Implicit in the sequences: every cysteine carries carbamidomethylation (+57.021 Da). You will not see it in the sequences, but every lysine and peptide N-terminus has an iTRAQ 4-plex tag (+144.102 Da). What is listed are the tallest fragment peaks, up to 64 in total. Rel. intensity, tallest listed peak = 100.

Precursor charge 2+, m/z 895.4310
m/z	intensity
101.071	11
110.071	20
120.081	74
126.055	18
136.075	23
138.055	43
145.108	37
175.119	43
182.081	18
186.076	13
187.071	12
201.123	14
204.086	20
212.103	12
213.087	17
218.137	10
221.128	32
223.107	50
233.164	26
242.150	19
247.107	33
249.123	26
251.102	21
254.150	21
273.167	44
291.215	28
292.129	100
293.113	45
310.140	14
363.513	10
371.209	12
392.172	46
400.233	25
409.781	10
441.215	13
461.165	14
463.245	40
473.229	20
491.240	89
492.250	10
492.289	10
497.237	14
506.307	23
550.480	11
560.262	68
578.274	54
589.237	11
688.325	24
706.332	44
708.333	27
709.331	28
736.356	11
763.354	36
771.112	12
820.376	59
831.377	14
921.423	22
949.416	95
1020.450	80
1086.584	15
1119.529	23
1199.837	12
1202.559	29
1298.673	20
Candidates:
- SCVSQGGEAVTFIQY 0.99
Calculated monoisotopic mass: 1788.8474 Da
Precursor error: +0.0 ppm
Matched intensity: 61%
Protein: Testis-expressed protein 101 (Tex101, Q9JMI7)
Location: 80-94
Taxon: Mus musculus
Measured neutral mass: 1788.847 Da
Peptide ends: one end was not made by the enzyme
Order not shown by the fragments: S1-C2, T11-I13
Interpreted peaks: y(1) at 182.081; y(2) at 310.140; b(2) at 392.172; b(3) at 491.240; b(4) at 578.274; b(5) at 706.332; b(6) at 763.354; b(7) at 820.376; b(8) at 949.416; b(9) at 1020.450; b(10) at 1119.529; y(2)-H2O at 292.129; y(2)-NH3 at 293.113; b(3)-H2O at 473.229; b(4)-H2O at 560.262; b(5)-H2O at 688.325; b(11)-H2O at 1202.559; a(3) at 463.245; a(8) at 921.423; internal-GE at 187.071; internal-VT at 201.123; internal-TF-CO at 221.128; internal-IQ at 242.150; internal-TF at 249.123; Q immonium at 101.071; F immonium at 120.081; Y immonium at 136.075; whole tag at 145.108

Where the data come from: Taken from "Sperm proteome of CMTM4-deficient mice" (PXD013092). Species of origin: Mus musculus. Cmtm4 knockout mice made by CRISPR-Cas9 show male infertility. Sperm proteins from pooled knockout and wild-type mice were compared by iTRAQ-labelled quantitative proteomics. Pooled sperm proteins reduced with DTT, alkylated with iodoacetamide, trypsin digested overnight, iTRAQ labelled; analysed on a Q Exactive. Conditions of this sample: material: sperm; itraq mix: Cmtm4 knockout and wild type. Protein digestion was performed with trypsin. Recorded on Q Exactive.